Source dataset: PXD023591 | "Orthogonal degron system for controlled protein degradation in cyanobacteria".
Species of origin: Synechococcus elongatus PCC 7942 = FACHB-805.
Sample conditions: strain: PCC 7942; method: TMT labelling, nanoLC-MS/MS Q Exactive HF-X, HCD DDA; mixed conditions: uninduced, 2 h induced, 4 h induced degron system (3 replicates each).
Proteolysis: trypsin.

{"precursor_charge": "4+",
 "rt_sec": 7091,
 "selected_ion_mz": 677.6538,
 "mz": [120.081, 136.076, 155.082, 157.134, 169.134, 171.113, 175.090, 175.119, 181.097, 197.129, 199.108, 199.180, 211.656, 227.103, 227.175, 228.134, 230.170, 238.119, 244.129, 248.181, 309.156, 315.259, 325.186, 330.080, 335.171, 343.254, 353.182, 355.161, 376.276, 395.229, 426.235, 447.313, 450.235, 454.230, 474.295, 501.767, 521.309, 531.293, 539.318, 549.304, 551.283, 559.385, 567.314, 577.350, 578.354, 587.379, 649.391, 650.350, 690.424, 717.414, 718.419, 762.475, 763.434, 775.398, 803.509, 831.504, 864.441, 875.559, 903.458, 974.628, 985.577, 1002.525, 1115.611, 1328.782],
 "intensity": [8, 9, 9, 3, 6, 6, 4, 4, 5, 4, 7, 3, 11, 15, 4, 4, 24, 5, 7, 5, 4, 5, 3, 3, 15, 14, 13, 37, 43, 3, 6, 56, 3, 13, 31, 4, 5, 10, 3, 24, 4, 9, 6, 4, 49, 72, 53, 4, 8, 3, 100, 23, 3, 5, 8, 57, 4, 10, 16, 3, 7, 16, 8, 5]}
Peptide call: [TMT6plex]-LMLMIPGPTPVPEQVLLAMAK[TMT6plex]
How sure: 0.99
Molecular formula: C119[13C]8H217N25[15N]2O30S3
Precursor error: +7.6 ppm
Explained intensity: 82%
Backbone bonds with an ion: 14 of 20
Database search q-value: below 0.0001
Source protein: Serine--glyoxylate transaminase (Synpcc7942_0191, Q31RU6)
Protein's organism: Synechococcus elongatus
Annotation: y1 376.28 | y2 447.31 | y3 578.35 | y4 649.39 | y5 762.48 | y6 875.56 | y7 974.63 | y10 1328.78 | b1 343.25 | b2 474.30 | b3 587.38 | b4 718.42 | b5 831.50 | b7 985.58 | a1 315.26 | a3 559.39 | a4 690.42 | a5 803.51 | internal-PG 155.08 | internal-PV-CO 169.13 | internal-PT-CO 171.11 | internal-PT-H2O 181.10 | internal-PV 197.13 | internal-PT 199.11 | internal-LL-CO 199.18 | internal-PE 227.10 | internal-LL 227.18 | internal-QV 228.13 | internal-PGPT 353.18 | internal-PEQ 355.16 | internal-PTPV 395.23 | internal-PGPTP 450.24 | internal-VPEQ 454.23 | internal-PGPTPV 549.30 | internal-PVPEQ 551.28 | internal-PEQVL 567.31 | internal-PVPEQV 650.35 | whole tag 230.17